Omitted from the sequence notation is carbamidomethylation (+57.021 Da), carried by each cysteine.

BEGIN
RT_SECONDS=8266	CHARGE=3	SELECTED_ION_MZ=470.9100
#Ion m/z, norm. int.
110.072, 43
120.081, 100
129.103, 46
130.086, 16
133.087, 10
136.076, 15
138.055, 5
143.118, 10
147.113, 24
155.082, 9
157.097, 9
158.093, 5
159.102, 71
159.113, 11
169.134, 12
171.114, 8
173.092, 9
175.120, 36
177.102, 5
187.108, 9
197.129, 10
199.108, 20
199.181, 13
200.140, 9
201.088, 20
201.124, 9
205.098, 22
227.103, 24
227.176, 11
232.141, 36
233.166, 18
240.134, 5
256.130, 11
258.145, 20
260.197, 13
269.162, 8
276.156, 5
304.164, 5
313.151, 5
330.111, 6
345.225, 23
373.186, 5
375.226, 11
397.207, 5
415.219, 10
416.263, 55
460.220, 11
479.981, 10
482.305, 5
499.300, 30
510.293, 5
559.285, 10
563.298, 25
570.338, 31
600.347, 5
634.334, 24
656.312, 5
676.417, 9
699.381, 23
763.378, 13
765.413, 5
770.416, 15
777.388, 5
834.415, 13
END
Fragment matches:
175.120,y1+ +R
232.141,y2+ +G
345.225,y3+ +L
416.263,y4+ +A
563.298,y5+ +M[Oxidation]
634.334,y6+ +A
763.378,y7+ +E
834.415,y8+ +A
205.098,b2+ +FG
304.164,b3+ +V
158.093,y1-NH3+
499.300,y5-CH4SO+
570.338,y6-CH4SO+
699.381,y7-CH4SO+
770.416,y8-CH4SO+
373.186,b4-H2O+
460.220,b5-H2O+
559.285,b6-H2O+
177.102,a2+
240.134,internal SVA-H2O
258.145,internal SVA
120.081,imm. F
Peptide call: FGVSSVAEAM[Oxidation]ALGR, very likely, 90%
Calculated mass: 1409.6973 Da
Bonds covered: 10 of 13
Protein: DNA polymerase delta catalytic subunit (POLD1, P28340)

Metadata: Source species: Homo sapiens. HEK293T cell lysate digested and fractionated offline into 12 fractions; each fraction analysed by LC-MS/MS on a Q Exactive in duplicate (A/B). Recorded for this sample: strain: HEK293T; material: cells; method: Q Exactive, data-dependent MS/MS. Digestion protease: trypsin. Peptides were fragmented with HCD.